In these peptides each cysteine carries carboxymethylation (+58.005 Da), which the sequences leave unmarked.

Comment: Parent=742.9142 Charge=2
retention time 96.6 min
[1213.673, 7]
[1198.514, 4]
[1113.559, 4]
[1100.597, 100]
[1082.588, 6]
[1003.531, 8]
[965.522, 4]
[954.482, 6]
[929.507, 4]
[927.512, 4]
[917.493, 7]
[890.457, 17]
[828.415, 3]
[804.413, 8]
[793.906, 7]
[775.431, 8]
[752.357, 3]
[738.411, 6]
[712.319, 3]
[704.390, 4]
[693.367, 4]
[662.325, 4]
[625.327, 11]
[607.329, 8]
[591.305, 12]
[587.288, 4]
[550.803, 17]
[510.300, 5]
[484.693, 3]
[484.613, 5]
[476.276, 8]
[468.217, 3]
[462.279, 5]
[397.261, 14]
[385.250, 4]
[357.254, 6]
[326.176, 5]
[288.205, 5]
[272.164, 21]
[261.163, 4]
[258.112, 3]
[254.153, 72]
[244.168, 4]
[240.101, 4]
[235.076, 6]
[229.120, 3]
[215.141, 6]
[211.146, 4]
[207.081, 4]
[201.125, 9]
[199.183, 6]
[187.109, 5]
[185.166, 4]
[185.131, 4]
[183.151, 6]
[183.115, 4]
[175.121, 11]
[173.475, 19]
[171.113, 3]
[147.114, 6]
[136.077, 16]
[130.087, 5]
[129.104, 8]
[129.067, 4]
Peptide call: GTLLPLDAIDLTDK
Match probability: 99%
Precursor error: +0.3 ppm | Backbone bonds with an ion: 9 of 13 | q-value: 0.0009 | Measured neutral mass: 1483.814 Da
Matched peaks:
y1-H2O	129.104
y1-NH3	130.087
y1	147.114
internal LP-CO	183.151
internal AI	185.131
internal LD-CO	201.125
internal LP	211.146
internal TL	215.141
internal LD	229.120
a3	244.168
b3-H2O	254.153
b3	272.164
internal PLD	326.176
a4	357.254
b4	385.250
y4	476.276
internal PLDAI	510.300
y10++	550.803
y5	591.305
internal PLDAID	625.327
y6	704.390
y7	775.431
y8	890.457
y9	1003.531
y10-H2O	1082.588
y10	1100.597
y11	1213.673

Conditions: Biological source: Sus scrofa. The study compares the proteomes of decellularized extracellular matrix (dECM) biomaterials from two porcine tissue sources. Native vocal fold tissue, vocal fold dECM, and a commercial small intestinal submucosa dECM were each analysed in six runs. Sample conditions: material: small intestinal submucosa; treatment: decellularized (commercial). For digestion, trypsin was used. The mass spectrometer was Orbitrap Fusion.